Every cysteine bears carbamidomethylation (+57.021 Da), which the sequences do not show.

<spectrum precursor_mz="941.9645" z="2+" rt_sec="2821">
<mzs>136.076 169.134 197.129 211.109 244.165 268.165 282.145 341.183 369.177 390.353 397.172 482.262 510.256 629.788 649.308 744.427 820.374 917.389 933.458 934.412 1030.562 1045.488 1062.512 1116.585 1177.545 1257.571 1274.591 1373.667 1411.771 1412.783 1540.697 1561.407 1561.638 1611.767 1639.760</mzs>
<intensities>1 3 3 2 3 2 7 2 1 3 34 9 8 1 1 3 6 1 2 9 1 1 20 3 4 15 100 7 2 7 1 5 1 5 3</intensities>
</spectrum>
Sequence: LN(-nh3)ADIVPDKNGNMTQNR - favoured
Neutral mass: 1881.914 Da
Peak identities: 169.134 int(VP-CO), 197.129 int(VP), 211.109 b2, 282.145 b3, 341.183 int(PDK), 369.177 a4, 397.172 b4, 482.262 a5, 510.256 b5, 649.308 y5, 820.374 y7, 917.389 y8-NH3, 934.412 y8, 1045.488 y9-NH3, 1062.512 y9, 1177.545 y10, 1257.571 y11-NH3, 1274.591 y11, 1373.667 y12

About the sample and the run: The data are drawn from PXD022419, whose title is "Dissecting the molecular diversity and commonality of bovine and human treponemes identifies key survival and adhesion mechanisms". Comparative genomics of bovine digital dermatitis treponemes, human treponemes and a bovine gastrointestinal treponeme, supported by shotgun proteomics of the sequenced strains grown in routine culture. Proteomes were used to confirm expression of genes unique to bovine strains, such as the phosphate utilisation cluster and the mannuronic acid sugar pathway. Proteins were digested with trypsin. For these measurements the instrument was Q Exactive.